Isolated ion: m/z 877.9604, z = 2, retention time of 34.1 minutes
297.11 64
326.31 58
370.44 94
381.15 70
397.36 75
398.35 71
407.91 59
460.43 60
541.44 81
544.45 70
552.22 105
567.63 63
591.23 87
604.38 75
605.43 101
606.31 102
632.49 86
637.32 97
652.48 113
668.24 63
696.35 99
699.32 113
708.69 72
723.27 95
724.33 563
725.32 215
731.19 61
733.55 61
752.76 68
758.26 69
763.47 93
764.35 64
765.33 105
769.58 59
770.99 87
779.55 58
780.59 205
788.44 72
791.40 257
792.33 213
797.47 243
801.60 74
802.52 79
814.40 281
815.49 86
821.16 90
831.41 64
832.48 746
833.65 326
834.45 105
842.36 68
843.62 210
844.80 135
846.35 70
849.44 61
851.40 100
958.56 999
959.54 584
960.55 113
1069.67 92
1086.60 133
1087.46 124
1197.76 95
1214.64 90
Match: LLSNLQQPQQGGGTTGR 90%
Calculated monoisotopic mass: 1753.9071 Da | Share of listed intensity explained: 31% | Backbone bonds with an ion: 5 of 16 | Protein's organism: Trypanosoma cruzi | Observed mass: 1753.906 Da
Labelled peaks:
mz,ion
605.43,y7
733.55,y8
958.56,y10
1086.60,y11
1214.64,y12
541.44,b5
797.47,b7
1069.67,y11-NH3
652.48,b6-NH3
779.55,b7-H2O
780.59,b7-NH3
769.58,a7
959.54,y10 iso1

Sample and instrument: The biological source of the sample is Trypanosoma cruzi Dm28c. enzyme=trypsin. MS used: LTQ Orbitrap XL ETD. Low-resolution MS/MS; allow 0.5 m/z on fragment masses.